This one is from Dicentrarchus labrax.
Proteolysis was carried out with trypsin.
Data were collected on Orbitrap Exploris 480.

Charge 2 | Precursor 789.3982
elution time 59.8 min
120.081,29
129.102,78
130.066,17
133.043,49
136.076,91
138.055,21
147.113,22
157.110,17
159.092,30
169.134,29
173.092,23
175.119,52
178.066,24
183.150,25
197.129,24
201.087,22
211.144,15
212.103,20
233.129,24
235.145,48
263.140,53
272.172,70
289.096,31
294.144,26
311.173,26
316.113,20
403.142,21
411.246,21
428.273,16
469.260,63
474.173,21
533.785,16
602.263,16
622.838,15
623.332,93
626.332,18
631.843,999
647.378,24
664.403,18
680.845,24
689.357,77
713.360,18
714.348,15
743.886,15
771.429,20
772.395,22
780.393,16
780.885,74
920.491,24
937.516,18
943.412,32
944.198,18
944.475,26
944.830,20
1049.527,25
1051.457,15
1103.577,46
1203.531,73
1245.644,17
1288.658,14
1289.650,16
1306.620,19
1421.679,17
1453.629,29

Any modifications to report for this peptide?
Yes. On the peptide: carbamidomethylation on C7.

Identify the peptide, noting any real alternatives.
AEDPVEC(cam)LHVRPR, secure

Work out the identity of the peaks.
y10++ 631.84
y10-NH3++ 623.33
y11++ 689.36
precursor-NH3++ 780.89
y2 272.17
y7++ 469.26
y1 175.12
immonium C(cam) 133.04
internal PV-CO 169.13
y8-NH3 1049.53
y11-NH3++ 680.85
internal PV 197.13
y7-NH3 920.49
y5-NH3 647.38
a2 173.09
b2 201.09
y3-NH3 411.25
b3 316.11
b11 1306.62
y5 664.40
y7 937.52
y10-NH3 1245.64
y1-H2O 157.11
y3 428.27
precursor-H2O++ 780.39
y8++ 533.79
b9 1051.46
y10-H2O++ 622.84

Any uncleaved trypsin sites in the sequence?
No missed sites.